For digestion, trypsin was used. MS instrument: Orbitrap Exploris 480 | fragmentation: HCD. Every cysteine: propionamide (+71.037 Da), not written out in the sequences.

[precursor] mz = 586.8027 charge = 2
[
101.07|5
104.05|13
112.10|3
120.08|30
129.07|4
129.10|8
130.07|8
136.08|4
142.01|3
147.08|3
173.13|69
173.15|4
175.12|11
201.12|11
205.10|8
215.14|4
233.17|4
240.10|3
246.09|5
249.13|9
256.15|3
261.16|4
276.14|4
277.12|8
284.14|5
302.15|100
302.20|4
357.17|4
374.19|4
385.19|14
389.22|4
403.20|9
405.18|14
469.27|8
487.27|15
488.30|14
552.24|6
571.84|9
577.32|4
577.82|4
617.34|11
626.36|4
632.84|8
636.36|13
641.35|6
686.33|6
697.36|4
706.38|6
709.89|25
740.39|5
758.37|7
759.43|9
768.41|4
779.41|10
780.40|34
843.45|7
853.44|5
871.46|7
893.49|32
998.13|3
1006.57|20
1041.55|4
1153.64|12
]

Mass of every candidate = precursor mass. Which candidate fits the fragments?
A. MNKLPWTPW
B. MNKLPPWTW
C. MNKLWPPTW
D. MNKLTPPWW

Result: A, MNKLPWTPW.

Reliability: high
Explained peaks:
immonium M	104.05
y1	205.10
b2	246.09
y2-H2O	284.14
y2	302.15
b3	374.19
y3-H2O	385.19
y3	403.20
b4-H2O	469.27
b4	487.27
y5	686.33
b7-H2O	853.44
b7	871.46
y8	1041.55